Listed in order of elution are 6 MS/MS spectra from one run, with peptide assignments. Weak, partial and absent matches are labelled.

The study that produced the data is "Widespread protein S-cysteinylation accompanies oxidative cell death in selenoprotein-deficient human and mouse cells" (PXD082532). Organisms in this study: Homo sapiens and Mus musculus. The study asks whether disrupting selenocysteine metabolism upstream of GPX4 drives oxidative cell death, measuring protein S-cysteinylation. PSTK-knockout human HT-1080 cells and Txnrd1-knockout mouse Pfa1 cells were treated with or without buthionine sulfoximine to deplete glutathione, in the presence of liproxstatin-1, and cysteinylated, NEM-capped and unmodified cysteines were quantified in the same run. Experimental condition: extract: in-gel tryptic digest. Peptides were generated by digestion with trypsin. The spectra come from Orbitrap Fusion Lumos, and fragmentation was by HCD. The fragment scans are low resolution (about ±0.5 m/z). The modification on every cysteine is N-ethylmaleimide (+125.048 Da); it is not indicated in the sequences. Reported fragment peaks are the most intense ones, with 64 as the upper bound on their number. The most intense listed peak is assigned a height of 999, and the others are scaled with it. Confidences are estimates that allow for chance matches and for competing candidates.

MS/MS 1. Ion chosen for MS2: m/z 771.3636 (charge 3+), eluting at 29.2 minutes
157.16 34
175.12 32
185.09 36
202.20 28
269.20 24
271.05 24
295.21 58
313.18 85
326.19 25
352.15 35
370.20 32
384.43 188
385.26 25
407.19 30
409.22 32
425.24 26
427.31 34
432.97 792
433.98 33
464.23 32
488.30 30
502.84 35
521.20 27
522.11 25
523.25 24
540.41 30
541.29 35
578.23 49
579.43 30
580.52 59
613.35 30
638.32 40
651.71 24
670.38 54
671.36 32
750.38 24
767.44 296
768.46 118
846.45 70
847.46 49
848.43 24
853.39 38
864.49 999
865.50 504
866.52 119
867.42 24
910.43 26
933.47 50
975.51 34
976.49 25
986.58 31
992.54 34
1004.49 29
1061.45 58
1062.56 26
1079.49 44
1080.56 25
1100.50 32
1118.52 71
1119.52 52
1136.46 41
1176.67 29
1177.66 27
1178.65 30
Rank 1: no reliable match

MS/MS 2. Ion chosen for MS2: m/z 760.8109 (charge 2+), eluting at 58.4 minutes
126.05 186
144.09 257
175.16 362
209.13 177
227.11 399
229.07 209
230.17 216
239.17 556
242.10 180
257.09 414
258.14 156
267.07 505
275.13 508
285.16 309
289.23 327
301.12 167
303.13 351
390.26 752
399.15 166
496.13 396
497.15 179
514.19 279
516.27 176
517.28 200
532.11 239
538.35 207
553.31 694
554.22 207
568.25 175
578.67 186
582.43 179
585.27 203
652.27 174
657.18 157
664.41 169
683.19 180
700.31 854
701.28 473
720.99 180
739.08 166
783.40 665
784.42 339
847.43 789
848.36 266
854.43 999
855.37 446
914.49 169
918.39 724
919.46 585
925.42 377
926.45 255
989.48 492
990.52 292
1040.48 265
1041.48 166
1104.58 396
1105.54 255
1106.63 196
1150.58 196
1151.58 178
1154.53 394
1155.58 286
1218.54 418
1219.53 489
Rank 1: (+42.01)-EMNDAAM(+15.99)FYTNR
Estimated confidence: 40%
Alternative assignments: n/a
Peak identities:
700.31: y5
847.43: y6
390.26: y3
918.39: y7
553.31: y4
275.13: a2
989.48: y8
701.28: y5+i
1218.54: y10
1104.58: y9
175.16: y1
303.13: b2
289.23: y2
285.16: b2-18
990.52: y8+i
514.19: b4-18
848.36: y6+i
144.09: a1
1105.54: y9+i
532.11: b4
554.22: y4+i
585.27: b5-18
399.15: b3-18
657.18: b6-17

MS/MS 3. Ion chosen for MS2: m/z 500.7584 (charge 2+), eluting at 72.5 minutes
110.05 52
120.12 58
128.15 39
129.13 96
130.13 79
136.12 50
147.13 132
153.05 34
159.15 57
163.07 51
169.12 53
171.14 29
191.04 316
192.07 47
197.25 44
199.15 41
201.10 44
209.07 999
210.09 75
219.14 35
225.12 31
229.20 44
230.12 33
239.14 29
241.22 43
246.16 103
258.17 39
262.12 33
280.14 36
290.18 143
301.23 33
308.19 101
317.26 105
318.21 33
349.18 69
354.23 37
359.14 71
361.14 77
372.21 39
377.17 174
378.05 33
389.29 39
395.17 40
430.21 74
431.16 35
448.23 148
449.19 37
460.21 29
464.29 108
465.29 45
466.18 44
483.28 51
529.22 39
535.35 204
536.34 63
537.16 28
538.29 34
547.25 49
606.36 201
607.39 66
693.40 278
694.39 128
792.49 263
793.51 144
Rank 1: EGVSAAFAVK and a sodium ion in place of a proton (+21.982 Da), position not fixed by the fragments
Estimated confidence: 90%
Alternative assignments: n/a
Peak identities:
209.07: b2
191.04: b2-18
693.40: y7
792.49: y8
535.35: y5
606.36: y6
377.17: b4-18
448.23: b5-18
793.51: y8+i
290.18: b3-18
147.13: y1
694.39: y7+i
464.29: y4
317.26: y3
246.16: y2
308.19: b3
129.13: y1-18
607.39: y6+i
536.34: y5+i
120.12: F immonium
465.29: y4+i
229.20: y2-17
395.17: b4
449.19: b5-18+i
280.14: a3
378.05: b4-18+i

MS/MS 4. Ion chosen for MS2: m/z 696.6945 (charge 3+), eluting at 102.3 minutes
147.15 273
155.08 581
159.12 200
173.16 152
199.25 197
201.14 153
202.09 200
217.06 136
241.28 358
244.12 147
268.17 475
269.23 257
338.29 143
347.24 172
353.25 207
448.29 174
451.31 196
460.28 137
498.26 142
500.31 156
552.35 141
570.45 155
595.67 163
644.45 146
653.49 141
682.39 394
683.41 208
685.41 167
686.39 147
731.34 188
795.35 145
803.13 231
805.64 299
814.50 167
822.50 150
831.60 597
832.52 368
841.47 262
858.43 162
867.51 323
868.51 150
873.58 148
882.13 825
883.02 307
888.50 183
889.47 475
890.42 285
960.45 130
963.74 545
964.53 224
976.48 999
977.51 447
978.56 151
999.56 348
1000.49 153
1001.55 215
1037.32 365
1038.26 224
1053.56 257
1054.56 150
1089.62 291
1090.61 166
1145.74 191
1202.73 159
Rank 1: (+42.01)-LISLTDENALSGNEELTVK
Estimated confidence: 70%
Alternative assignments: n/a
Peak identities:
976.48: y9
889.47: y8
977.51: y9+i
832.52: y7
241.28: a2
999.56: b9
1089.62: y10
890.42: y8+i
147.15: y1
451.31: b4-18
347.24: y3
814.50: b7
685.41: b6
1090.61: y10+i
500.31: b9^2
570.45: b5
1000.49: b9+i
338.29: b3-18
552.35: b5-18
460.28: y4

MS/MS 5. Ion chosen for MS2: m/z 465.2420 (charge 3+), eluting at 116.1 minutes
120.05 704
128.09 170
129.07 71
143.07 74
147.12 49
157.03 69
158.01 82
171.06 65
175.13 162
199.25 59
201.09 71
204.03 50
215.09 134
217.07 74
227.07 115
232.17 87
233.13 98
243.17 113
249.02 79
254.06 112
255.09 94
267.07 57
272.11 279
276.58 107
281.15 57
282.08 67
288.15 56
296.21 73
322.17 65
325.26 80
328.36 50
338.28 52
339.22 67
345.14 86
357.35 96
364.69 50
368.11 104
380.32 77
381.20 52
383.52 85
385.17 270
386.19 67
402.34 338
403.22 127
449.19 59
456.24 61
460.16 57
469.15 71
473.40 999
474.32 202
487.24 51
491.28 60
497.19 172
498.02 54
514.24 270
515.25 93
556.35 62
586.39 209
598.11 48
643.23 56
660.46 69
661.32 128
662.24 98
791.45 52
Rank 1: (+42.01)-DNLEFFLAGIGR
Estimated confidence: 85%
Alternative assignments: n/a
Mass error: +0.3 ppm; Protein: Fatty acid synthase (FASN, P49327); Taxon: Homo sapiens; Stretches of unproven order: none
Peak identities:
473.40: y5
120.05: F immonium
402.34: y4
272.11: b2
385.17: b3
514.24: b4
586.39: y6
474.32: y5+i
497.19: b4-17 or b8^2
175.13: y1
661.32: b5
403.22: y4+i
254.06: b2-18
368.11: b3-17
515.25: b4+i
232.17: y2
345.14: y3
158.01: b1
386.19: b3+i
456.24: y5-17

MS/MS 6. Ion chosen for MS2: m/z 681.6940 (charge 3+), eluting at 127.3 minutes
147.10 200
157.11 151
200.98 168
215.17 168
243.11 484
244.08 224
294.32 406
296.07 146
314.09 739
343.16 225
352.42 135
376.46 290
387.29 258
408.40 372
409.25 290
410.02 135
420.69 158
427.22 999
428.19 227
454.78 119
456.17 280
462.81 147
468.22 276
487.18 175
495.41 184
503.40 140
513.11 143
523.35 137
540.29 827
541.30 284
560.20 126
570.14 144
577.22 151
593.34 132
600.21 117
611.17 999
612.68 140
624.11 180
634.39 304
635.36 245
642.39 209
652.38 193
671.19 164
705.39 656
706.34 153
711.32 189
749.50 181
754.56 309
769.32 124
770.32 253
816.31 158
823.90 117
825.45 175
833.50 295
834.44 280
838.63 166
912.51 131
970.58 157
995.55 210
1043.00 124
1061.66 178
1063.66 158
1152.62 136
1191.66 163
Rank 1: (+42.01)-EAALLALEEDIQANLIM(+15.99)K
Estimated confidence: 90%
Alternative assignments: n/a
Mass error: -0.2 ppm; Protein: ATPase family gene 2 protein homolog A (AFG2A, Q8NB90); Taxon: Homo sapiens; Stretches of unproven order: E1-A2, A6-E9, D10-I11, N14-I16
Peak identities:
427.22: b4
540.29: b5
314.09: b3
705.39: y6
243.11: b2
294.32: y2
634.39: y5
833.50: y7
541.30: b5+i
428.19: b4+i
147.10: y1
1061.66: y9
825.45: a8
215.17: a2
706.34: y6+i
593.34: b6-18